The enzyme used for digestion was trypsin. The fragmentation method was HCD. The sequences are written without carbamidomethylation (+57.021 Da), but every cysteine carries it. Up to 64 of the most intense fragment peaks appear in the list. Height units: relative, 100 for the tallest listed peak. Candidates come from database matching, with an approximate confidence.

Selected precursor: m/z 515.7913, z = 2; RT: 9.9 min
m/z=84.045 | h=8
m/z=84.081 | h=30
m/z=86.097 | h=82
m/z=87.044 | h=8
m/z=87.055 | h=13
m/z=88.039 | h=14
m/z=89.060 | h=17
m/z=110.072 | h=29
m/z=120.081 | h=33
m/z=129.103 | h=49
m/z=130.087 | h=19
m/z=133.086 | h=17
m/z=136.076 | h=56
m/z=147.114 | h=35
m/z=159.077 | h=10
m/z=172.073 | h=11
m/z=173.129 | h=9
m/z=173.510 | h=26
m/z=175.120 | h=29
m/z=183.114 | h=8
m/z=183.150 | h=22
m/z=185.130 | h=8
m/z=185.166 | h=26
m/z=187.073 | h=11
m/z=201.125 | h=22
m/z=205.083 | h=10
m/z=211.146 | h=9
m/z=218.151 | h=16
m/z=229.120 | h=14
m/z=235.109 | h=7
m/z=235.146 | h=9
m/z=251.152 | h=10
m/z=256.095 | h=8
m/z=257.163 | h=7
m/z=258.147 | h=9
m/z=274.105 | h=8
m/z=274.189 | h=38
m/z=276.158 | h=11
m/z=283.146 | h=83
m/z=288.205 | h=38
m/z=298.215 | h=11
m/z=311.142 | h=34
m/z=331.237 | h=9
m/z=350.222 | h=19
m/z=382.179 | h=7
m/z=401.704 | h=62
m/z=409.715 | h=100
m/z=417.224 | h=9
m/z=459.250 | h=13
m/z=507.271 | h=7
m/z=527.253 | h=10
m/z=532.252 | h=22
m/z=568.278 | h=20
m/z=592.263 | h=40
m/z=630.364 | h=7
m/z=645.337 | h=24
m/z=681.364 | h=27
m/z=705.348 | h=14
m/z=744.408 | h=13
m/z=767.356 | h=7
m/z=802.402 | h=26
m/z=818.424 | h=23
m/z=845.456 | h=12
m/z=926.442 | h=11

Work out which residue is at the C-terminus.
Lysine [K].

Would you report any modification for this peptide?
No, nothing to report.

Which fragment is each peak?
147.114 y1+; 568.278 y5+; 681.364 y6+; 818.424 y7+; 409.715 y7++; 459.250 y8++; 350.222 b3+; 129.103 y1-H2O+; 130.087 y1-NH3+; 185.166 a2+; 84.081 imm K-NH3; 86.097 imm L/I; 87.055 imm N; 110.072 imm H; 136.076 imm Y

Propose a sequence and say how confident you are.
LVHLSNGYK
Chance of being right: 99%
Also possible: none

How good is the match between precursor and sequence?
The calculated m/z is 515.7876, so the error is +7.1 ppm.

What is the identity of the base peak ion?
m/z 409.715 = y7++; the last 7 residues (HLSNGYK), charge 2+.